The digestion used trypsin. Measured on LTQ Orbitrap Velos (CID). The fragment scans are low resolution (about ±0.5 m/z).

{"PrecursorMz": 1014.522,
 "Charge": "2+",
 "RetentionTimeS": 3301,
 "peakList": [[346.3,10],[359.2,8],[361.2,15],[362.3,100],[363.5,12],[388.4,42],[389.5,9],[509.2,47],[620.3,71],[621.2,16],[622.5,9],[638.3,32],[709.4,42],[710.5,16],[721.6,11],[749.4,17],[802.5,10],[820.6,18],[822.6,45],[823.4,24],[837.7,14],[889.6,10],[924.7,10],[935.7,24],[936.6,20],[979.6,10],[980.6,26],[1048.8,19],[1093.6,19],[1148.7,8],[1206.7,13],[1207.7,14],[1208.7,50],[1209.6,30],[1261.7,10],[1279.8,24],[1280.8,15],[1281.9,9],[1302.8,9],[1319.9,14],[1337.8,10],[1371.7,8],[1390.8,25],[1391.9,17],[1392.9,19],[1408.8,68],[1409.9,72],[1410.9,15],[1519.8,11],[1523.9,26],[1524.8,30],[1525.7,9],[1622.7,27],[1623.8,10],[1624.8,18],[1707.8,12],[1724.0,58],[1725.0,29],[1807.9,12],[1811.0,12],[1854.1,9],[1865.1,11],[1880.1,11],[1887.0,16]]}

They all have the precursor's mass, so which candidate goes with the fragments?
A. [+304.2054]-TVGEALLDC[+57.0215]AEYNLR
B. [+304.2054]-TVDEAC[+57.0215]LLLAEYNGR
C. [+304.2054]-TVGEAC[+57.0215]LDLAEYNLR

B; [+304.2054]-TVDEAC[+57.0215]LLLAEYNGR. Compare the matched b and y ions: 4 for A, 22 for B and 4 for C.

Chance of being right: 99%
Interpreted peaks:
y3 346.3
y4 509.2
b3 620.3
b3 isotope 621.2
y5 638.3
y6 709.4
y6 isotope 710.5
b4 749.4
b5-H2O 802.5
b5 820.6
y7 822.6
y7 isotope 823.4
y8 935.7
b6 980.6
y9 1048.8
b7 1093.6
b8 1206.7
y10 1208.7
y10 isotope 1209.6
y11-H2O 1261.7
y11 1279.8
y11 isotope 1280.8
b9 1319.9
b10 1390.8
b10 isotope 1391.9
y12 1408.8
y12 isotope 1409.9
b11 1519.8
y13 1523.9
y13 isotope 1524.8
y14 1622.7
y14 isotope 1623.8
b14 1854.1